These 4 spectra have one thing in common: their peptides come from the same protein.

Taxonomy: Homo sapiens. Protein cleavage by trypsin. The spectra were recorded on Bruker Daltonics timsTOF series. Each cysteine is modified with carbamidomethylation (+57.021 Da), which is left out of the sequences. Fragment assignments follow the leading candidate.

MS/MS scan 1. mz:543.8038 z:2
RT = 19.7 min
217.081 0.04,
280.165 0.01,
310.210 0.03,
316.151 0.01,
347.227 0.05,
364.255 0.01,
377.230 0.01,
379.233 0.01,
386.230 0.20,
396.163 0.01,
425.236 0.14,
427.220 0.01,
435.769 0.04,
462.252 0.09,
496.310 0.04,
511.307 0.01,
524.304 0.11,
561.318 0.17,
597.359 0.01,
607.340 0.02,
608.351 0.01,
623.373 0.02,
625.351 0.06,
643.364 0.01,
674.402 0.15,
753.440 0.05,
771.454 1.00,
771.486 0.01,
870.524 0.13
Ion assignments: y(3) +VTK 347.227; y(4) +D 462.252; y(5) +V 561.318; y(6) +L 674.402; y(7) +P 771.454; y(7)(2+) 386.230; y(8) +V 870.524; y(8)(2+) 435.769; b(2) +SE 217.081; b(3) +V 316.151; b(6) +PLV 625.351; y(7)-H2O 753.440; y(7)-H2O(2+) 377.230; b(6)-H2O 607.340; a(6) 597.359; internal VPL 310.210; internal PLVD 425.236; internal PLVDV 524.304
Rank 1: SEVPLVDVTK, probability 99%

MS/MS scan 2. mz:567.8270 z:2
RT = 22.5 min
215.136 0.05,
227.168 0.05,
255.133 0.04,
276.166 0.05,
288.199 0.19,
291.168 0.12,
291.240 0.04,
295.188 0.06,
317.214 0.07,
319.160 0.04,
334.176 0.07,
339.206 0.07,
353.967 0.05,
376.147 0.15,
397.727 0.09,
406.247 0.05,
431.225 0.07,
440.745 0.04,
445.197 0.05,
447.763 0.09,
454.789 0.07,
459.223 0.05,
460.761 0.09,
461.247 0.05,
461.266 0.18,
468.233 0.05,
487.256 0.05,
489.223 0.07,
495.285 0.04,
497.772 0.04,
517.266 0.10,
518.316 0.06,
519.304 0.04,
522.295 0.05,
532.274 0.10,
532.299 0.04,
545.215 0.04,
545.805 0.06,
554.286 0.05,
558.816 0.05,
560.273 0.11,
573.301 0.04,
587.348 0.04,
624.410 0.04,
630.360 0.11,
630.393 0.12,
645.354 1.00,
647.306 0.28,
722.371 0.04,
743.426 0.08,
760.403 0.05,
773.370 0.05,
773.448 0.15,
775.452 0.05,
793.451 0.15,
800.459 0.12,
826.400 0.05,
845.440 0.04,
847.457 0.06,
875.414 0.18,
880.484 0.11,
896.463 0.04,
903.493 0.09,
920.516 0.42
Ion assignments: y(2) +LR 288.199; y(4) +ED 532.274; y(5) +L 645.354; y(6) +K 773.448; y(7) +F 920.516; y(7)(2+) 460.761; b(2) +TL 215.136; b(7) 847.457; y(7)-NH3 903.493; parent-H2O(2+) 558.816
Rank 1: TLFKLEDLR, probability 99%

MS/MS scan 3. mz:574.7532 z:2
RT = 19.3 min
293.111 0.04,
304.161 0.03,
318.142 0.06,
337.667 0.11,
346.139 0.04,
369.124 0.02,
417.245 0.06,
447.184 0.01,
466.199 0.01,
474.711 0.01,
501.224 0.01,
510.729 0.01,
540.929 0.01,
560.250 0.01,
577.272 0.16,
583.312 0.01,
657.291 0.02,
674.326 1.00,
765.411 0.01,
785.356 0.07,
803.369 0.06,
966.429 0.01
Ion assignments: y(2) +ER 304.161; y(3) +L 417.245; y(4) +C 577.272; y(5) +P 674.326; y(5)(2+) 337.667; y(6) +E 803.369; y(7) +Y 966.429; b(3) +[-17.0265]-QAY 346.139; y(4)-NH3 560.250; y(6)-H2O 785.356; y(7)-H2O(2+) 474.711; y(8)-NH3(2+) 510.729; a(3) 318.142; internal YE 293.111
Rank 1: [-17.0265]-QAYEPCLER, probability 99%

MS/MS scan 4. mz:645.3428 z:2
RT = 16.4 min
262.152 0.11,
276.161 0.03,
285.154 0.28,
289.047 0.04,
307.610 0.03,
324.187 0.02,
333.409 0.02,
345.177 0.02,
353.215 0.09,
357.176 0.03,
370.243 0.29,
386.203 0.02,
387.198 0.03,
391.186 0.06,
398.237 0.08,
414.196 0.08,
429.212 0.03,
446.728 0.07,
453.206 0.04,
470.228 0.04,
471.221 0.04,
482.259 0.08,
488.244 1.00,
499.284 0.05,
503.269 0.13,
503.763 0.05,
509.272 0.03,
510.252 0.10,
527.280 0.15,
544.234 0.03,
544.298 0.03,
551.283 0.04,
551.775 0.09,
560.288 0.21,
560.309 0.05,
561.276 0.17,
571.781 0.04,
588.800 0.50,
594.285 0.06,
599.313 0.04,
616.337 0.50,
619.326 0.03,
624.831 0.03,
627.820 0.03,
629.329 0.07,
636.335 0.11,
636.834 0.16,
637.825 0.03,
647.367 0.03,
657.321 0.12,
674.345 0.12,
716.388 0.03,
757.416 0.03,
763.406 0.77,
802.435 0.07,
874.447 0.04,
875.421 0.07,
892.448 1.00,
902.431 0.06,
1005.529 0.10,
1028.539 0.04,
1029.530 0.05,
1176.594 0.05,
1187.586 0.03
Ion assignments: y(2) +SR 262.152; y(4) +PE 488.244; y(5) +K 616.337; y(6) +F 763.406; y(7) +E 892.448; y(7)(2+) 446.728; y(8) +I 1005.529; y(8)(2+) 503.269; y(9)(2+) +N 560.288; y(10) +G 1176.594; y(10)(2+) 588.800; b(3) +LGN 285.154; b(4) +I 398.237; b(5) +E 527.280; b(6) +F 674.345; b(7) +K 802.435; b(9) +PE 1028.539; y(4)-H2O 470.228; y(4)-NH3 471.221; y(5)-NH3 599.313; y(7)-NH3 875.421; y(9)-H2O(2+) 551.283; y(9)-NH3(2+) 551.775; b(5)-H2O 509.272; b(5)-NH3 510.252; b(6)-NH3 657.321; a(4) 370.243; a(5) 499.284; parent-H2O(2+) 636.335; parent-NH3(2+) 636.834; internal NIE 357.176; internal GNIE 414.196
Rank 1: LGNIEFKPESR, probability 99%

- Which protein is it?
  Unconventional myosin-Ib (MYO1B, O43795).

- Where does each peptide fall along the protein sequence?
  LGNIEFKPESR (281-291), QAYEPCLER (636-644), TLFKLEDLR (692-700), SEVPLVDVTK (1027-1036).

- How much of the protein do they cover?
  3% of the protein: 39 of 1136 residues.